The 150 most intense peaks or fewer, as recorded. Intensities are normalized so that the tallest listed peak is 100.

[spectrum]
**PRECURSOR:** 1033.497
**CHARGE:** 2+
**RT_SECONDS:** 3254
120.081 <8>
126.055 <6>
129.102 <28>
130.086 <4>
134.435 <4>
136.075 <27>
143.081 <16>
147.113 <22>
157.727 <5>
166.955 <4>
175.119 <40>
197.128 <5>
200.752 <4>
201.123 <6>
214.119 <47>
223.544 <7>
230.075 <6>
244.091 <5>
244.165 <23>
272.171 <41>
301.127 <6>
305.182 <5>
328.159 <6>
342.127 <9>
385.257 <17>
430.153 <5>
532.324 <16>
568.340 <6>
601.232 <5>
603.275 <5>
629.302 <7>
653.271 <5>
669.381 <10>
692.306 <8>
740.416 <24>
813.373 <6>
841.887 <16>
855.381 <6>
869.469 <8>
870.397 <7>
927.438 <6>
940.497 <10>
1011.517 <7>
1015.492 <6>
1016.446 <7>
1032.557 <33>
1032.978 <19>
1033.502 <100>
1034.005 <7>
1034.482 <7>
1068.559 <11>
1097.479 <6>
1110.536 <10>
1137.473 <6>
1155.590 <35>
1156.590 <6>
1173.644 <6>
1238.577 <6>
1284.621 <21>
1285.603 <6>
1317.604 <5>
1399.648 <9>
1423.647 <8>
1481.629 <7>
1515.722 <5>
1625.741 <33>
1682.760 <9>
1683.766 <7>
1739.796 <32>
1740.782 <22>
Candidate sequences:
#1 AAALGGPEDESGAAEAHFLPR | almost certain
Mods: none; Molecular formula: C89H136N26O31; Intensity explained: 59%; Protein: Male-specific lethal 1 homolog (Msl1, Q6PDM1); Position in protein: 28-48; Organism: Mus musculus; Residues the ladder does not order: P7-E8
Assignments: y1+ (175.12), y2+ (272.17), y3+ (385.26), y4+ (532.32), y5+ (669.38), y6+ (740.42), y7+ (869.47), y8+ (940.50), y9+ (1011.52), y10+ (1068.56), y11+ (1155.59), y12+ (1284.62), y13+ (1399.65), y15+ (1625.74), y15++ (813.37), y16+ (1682.76), y16++ (841.89), y17+ (1739.80), y17++ (870.40), b2+ (143.08), b3+ (214.12), parent++ (1033.50), int(PED) (342.13), imm. F (120.08), parent++ iso1 (1034.01), y11+ iso1 (1156.59), y16+ iso1 (1683.77)

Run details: The sample comes from Mus musculus. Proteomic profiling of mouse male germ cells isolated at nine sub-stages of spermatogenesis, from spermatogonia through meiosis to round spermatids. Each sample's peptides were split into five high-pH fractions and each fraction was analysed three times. Sample conditions: material: male germ cells; time: round spermatids; fraction: fraction 1. Digest: trypsin. Spectra were recorded on Q Exactive HF using HCD fragmentation.